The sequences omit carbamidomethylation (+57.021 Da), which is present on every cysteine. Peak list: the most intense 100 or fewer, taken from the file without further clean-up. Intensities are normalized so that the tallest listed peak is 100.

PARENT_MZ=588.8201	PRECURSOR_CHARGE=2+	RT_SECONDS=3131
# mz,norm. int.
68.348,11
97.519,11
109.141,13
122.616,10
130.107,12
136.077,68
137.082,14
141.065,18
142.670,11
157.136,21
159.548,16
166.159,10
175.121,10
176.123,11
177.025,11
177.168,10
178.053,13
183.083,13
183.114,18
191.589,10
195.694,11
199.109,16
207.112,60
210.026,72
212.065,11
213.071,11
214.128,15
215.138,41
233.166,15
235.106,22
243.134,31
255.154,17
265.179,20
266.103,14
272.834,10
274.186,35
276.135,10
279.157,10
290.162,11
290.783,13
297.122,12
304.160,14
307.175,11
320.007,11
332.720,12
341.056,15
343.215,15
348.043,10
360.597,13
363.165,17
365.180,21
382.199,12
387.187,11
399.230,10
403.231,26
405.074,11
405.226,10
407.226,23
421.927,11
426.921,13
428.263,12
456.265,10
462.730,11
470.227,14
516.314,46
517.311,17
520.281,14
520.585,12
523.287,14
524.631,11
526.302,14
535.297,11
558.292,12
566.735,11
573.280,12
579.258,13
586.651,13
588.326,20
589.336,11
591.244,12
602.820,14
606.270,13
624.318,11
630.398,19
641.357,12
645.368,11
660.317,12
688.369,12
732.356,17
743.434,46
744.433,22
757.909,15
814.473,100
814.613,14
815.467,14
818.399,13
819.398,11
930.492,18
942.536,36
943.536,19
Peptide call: AYQANLLEVR 99%
Formula: C52H85N15O16
Theoretical neutral mass: 1175.6299 Da
Intensity explained: 30%
Backbone bonds with an ion: 7 of 9
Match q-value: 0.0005
Species: Chlamydomonas reinhardtii
Measured neutral mass: 1175.626 Da
Explained peaks: 136.08: Y immonium, 175.12: y1, 207.11: a2, 235.11: b2, 274.19: y2, 363.17: b3, 399.23: y7-NH3++, 403.23: y3, 516.31: y4, 743.43: y6, 744.43: y6 13C, 814.47: y7, 942.54: y8, 943.54: y8 13C

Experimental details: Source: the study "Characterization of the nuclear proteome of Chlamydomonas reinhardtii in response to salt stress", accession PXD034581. The sample was obtained from Chlamydomonas reinhardtii. Sample details: strain: CC-503 cw92 mt+; material: cells; extract: nuclear proteins; medium: TAP medium; time: 24 h. Cleaved with trypsin. The instrument in this experiment was maXis.